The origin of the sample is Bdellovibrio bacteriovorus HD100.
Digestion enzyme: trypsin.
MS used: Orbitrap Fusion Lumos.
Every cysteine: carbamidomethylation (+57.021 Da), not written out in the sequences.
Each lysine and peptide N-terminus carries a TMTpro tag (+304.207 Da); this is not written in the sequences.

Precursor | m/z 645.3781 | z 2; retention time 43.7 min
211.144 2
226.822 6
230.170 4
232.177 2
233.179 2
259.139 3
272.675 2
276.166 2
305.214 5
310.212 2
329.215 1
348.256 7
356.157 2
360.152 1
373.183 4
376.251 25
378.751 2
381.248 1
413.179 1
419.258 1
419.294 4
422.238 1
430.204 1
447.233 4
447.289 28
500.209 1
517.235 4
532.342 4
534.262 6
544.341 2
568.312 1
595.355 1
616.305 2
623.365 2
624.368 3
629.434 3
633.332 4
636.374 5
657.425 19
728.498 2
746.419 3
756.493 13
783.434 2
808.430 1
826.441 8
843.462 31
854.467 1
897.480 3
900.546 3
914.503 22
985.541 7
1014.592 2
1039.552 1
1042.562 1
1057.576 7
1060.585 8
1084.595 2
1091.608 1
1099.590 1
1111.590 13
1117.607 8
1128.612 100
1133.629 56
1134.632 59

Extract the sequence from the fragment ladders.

Neutral mass 1288.742 Da (precursor m/z 645.3781, 2+).

y series, read from the C-terminus, beginning at water plus a proton (19.018):
y2 276.166: +257.148 = perhaps R + T (order unknown)
y4 447.233: +171.067 = perhaps G + N (order unknown)
y5 534.262: +87.029 = S
y6 633.332: +99.070 = V
y7 746.419: +113.087 = L/I
y8 843.462: +97.043 = P
y9 914.503: +71.041 = A
From the final y ion to the full peptide (MH+): 375.25 = A with the terminal +304.21

b ions: N-terminus first, starting mass one proton (1.007):
b1 376.251: +375.244 = A with the terminal +304.21
b2 447.289: +71.038 = A
b3 544.341: +97.052 = P
b4 657.425: +113.084 = L/I
b5 756.493: +99.068 = V
b7 900.546: +144.053 = perhaps G + S (order unknown)
b8 1014.592: +114.046 = N
From the last b ion to the whole peptide (MH+, less water): 257.15 = perhaps R + T (order unknown)

From b 900.546, y 447.233 and the neutral mass: 57.02 = G

The steps fix AAPLVSGN[257.148 Da], where a mass stands for residues that they leave open. Any L could be I.

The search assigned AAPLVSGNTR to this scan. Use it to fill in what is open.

257.148 = TR (calculated 257.149)
Calculated mass 1288.742 Da; observed 1288.742 Da.

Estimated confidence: firm
Ions assigned: 276.17 = y2 | 447.23 = y4 | 534.26 = y5 | 633.33 = y6 | 746.42 = y7 | 843.46 = y8 | 422.24 = y8^2 | 914.50 = y9 | 376.25 = b1 | 447.29 = b2 | 544.34 = b3 | 657.43 = b4 | 756.49 = b5 | 900.55 = b7 | 1014.59 = b8 | 259.14 = y2-NH3 | 373.18 = y3-NH3 | 430.20 = y4-NH3 | 517.24 = y5-NH3 | 616.31 = y6-NH3 | 826.44 = y8-NH3 | 897.48 = y9-NH3 | 348.26 = a1 | 419.29 = a2 | 629.43 = a4 | 728.50 = a5 | 636.37 = precursor-H2O^2 | 310.21 = int PLV | 360.15 = int SGNT | 381.25 = int APLV | 568.31 = int PLVSGN | 305.21 = intact tag